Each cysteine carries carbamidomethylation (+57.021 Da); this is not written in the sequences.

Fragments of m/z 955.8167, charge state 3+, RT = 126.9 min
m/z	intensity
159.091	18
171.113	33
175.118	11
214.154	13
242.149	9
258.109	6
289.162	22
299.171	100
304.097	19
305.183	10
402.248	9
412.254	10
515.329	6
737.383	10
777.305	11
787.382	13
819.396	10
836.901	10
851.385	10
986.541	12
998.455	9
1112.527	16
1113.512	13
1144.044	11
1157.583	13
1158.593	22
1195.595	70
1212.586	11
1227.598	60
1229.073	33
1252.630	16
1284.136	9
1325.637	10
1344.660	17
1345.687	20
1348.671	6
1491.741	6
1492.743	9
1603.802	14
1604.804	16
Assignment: AVQLPAWNEALGLPRPWDQQWSM(+15.99)R [highly likely, 90%]
Precursor mass error: +3.6 ppm
Matched intensity: 49%
Bond coverage: 6 of 23
From protein: Methylmalonyl-CoA mutase (SPO0368, Q5LXF8)
Protein positions: 305-328
Organism: Ruegeria pomeroyi
Stretches of unproven order: A1-V2, P5-L11, G12-D18, Q19-M23
Peak labels: 159.09 is W immonium; 171.11 is b2; 175.12 is y1; 242.15 is int ALG; 299.17 is b3; 412.25 is b4; 787.38 is y6-64; 836.90 is y13(2+); 851.39 is y6; 1195.60 is y20-64(2+); 1227.60 is y20(2+); 1284.14 is y21(2+)

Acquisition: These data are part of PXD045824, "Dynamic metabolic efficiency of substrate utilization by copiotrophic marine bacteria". Species in the dataset: Alteromonas macleodii and Ruegeria pomeroyi DSS-3. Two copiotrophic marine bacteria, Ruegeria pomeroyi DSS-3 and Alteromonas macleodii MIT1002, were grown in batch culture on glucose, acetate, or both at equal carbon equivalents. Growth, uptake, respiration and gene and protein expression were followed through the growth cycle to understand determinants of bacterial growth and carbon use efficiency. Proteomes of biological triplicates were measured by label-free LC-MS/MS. The enzyme used for digestion was trypsin. These spectra were measured on Orbitrap Fusion.